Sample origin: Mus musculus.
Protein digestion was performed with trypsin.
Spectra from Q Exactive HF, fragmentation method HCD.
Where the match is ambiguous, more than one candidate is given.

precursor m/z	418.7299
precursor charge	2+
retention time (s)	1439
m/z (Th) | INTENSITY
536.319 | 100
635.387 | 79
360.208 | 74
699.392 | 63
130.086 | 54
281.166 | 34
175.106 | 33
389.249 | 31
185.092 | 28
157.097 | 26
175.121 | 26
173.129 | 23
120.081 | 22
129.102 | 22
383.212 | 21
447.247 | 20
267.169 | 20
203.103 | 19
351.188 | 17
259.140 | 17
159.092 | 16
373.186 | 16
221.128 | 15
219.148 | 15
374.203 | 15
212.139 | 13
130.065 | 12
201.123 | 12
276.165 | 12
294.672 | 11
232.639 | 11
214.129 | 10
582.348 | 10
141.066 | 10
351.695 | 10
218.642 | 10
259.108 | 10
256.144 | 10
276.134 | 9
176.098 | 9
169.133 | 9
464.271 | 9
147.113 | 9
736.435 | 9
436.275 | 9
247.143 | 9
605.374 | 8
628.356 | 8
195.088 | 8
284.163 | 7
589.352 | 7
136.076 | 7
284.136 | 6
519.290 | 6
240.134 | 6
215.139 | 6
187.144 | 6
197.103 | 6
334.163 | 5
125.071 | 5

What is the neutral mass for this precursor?
835.445 Da. Working: subtract the proton mass 1.00728 from the m/z, then multiply by 2.

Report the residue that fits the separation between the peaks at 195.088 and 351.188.
The residue matching the gap of 156.100 is arginine (R), residue mass 156.101.

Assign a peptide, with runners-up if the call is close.
HGRLPWA
Match probability: 0.98

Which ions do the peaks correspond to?
699.392 -> y(6); 281.166 -> b(5)^2; 447.247 -> b(4)-NH3; 351.188 -> b(3); 159.092 -> imm. W; 373.186 -> y(3); 374.203 -> b(6)^2; 232.639 -> b(4)^2; 276.134 -> y(2); 464.271 -> b(4); 436.275 -> a(4); 195.088 -> b(2); 334.163 -> b(3)-NH3

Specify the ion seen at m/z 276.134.
m/z 276.134 = y(2); the last 2 residues (WA), charge 1+.

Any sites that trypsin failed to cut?
missed=1; after R3.

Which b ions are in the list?
b2, b3, b4, b5 and b6.